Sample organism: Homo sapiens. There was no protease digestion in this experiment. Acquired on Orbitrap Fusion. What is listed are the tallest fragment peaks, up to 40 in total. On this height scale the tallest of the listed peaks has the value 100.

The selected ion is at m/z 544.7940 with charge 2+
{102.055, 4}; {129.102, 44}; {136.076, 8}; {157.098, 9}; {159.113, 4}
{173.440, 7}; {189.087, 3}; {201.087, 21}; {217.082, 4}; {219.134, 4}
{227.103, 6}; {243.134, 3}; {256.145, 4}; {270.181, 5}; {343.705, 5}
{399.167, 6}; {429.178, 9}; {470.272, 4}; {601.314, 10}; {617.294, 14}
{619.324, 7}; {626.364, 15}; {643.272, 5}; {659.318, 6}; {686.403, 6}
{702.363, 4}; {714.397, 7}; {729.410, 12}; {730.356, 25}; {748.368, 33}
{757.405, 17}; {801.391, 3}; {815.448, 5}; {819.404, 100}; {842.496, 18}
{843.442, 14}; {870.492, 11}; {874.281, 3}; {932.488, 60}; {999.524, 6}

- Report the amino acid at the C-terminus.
  A, alanine.

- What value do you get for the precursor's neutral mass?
  1087.573 Da = 2 × (m/z − 1.00728).

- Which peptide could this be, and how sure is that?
  GVIAERMIEA
Conf.: 99%

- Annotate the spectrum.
  102.055: E immonium | 129.102: a2+ | 157.098: b2+ | 201.087: y2-H2O+ | 243.134: int. IE | 270.181: b3+ | 470.272: int. IAER | 601.314: y5-H2O+ | 619.324: y5+ | 626.364: b6+ | 729.410: a7+ | 730.356: y6-H2O+ | 748.368: y6+ | 757.405: b7+ | 801.391: y7-H2O+ | 819.404: y7+ | 842.496: a8+ | 870.492: b8+ | 932.488: y8+ | 999.524: b9+

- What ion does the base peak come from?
  The peak at m/z 819.404 is the ion y7+, which here means the last 7 residues (AERMIEA), charge 1+.

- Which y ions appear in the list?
  y5, y6, y7 and y8.

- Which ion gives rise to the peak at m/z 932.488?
  The peak at m/z 932.488 comes from y8+, that is, the last 8 residues (IAERMIEA), charge 1+.